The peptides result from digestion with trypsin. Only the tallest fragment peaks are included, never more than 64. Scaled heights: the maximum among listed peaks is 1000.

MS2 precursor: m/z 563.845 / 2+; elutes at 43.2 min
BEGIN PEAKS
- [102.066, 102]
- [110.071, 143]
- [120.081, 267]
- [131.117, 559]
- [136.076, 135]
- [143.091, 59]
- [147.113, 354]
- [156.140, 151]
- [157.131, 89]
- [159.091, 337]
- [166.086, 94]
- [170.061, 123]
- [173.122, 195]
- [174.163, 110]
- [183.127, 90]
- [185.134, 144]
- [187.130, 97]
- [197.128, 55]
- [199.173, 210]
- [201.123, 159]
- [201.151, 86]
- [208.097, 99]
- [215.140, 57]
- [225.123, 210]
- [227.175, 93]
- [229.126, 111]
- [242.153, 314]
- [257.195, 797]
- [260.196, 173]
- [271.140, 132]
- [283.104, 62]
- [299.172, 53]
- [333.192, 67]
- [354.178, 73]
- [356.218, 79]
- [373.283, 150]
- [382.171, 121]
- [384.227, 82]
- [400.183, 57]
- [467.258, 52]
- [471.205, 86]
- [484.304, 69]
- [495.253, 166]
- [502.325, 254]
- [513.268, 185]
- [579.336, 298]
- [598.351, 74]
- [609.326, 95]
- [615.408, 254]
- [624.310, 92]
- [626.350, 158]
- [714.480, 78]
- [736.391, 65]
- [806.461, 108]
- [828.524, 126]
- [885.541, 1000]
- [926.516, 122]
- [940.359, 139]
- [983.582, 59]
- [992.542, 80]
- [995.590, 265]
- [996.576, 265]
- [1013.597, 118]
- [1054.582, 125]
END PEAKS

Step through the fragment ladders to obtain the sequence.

Neutral mass 1125.675 Da (precursor m/z 563.845, 2+).

With water plus a proton (19.018) as the starting point, the y ladder from the C-terminus reads:
y1 147.113: +128.095 = K
y2 260.196: +113.083 = L/I
y3 373.283: +113.087 = L/I
y4 502.325: +129.042 = E
y5 615.408: +113.083 = L/I
y6 714.480: +99.072 = V
y7 828.524: +114.044 = N
y8 885.541: +57.017 = G
y9 1013.597: +128.056 = Q
Mass difference, last y ion to MH+: 113.09 = L/I

Reading the b ions from the N-terminus, with a proton (1.007) as the start:
b2 242.153: +241.146 = a gap that could be L/I + Q
b3 299.172: +57.019 = G

Peptide: LQGNVIEILK | calculated mass: 1125.676 Da. The ladders do not distinguish L from I.

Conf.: confident
What each peak is:
147.113  y1
225.123  b2-NH3
242.153  b2
260.196  y2
271.140  int GNV
299.172  b3
356.218  int IEI
373.283  y3
384.227  int GNVI
495.253  b5-NH3
502.325  y4
615.408  y5
714.480  y6
736.391  b7-H2O
828.524  y7
885.541  y8
995.590  y9-H2O
996.576  y9-NH3
1013.597  y9